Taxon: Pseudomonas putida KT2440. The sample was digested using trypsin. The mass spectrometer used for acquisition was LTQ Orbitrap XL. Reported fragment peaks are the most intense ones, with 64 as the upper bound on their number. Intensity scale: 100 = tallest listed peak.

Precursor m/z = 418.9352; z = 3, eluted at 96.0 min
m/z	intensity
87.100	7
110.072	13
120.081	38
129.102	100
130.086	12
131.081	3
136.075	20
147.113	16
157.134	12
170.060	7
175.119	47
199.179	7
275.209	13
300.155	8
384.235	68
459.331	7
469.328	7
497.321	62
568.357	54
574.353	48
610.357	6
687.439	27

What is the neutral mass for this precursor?
It is 1253.784 Da, since (m/z − 1.00728) × 3 gives that value.

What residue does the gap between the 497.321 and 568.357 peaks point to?
Observed 71.036, residue mass 71.037, matched to alanine (A).

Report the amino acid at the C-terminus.
Lysine, K.

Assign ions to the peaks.
147.113: y(1) +K
275.209: y(2) +K
459.331: y(4) +AL
574.353: y(5) +D
687.439: y(6) +L
384.235: b(3) +RVQ
497.321: b(4) +L
568.357: b(5) +A
129.102: y(1)-H2O
130.086: y(1)-NH3
120.081: b(2)-NH3^2
469.328: a(4)
300.155: int(ALD)

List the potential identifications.
RVQLALDALKK
ID confidence: near certain, 99%

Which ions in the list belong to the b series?
b3, b4 and b5.

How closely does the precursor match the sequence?
Calculated m/z: 418.9346; error: +1.4 ppm.

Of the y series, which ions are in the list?
y1, y2, y4, y5 and y6.